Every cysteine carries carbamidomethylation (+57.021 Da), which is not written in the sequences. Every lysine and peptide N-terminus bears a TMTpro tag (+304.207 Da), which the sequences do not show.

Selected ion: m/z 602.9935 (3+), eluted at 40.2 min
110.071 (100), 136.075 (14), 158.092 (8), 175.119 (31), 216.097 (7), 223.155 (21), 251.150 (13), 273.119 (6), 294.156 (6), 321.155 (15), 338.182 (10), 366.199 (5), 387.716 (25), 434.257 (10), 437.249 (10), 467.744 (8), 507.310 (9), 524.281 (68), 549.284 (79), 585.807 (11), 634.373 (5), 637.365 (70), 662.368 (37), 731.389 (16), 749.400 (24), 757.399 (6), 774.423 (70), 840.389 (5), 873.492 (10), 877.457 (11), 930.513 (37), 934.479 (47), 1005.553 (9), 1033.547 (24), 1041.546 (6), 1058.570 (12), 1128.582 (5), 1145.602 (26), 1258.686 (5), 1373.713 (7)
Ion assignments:
ion	m/z
imm. H	110.071
imm. Y	136.075
y1-NH3	158.092
y1	175.119
internal SQ	216.097
internal HI-CO	223.155
internal HI	251.150
internal SQG	273.119
internal GVH	294.156
y2-NH3	321.155
y2	338.182
y6++	387.716
b1	434.257
y3	437.249
y4	524.281
b2	549.284
b8++	585.807
a3	634.373
y5	637.365
b3	662.368
b4-H2O	731.389
b4	749.400
y6-NH3	757.399
y6	774.423
y7	873.492
b5	877.457
y8	930.513
b6	934.479
a7	1005.553
b7	1033.547
y9-NH3	1041.546
y9	1058.570
y10-NH3	1128.582
y10	1145.602
y11	1258.686
y12	1373.713
Suggested sequence: EDISQGVHISVYR
Match probability: 99%
Calculated mass: 1805.9597 Da; Explained intensity: 97%; Bonds covered: 12 of 12; Precursor neutral mass: 1805.959 Da

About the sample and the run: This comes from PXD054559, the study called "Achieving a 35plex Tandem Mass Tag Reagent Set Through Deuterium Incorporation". Species sampled: Homo sapiens. Sample details: material: cells. The digesting enzyme was trypsin. Fragmentation: HCD.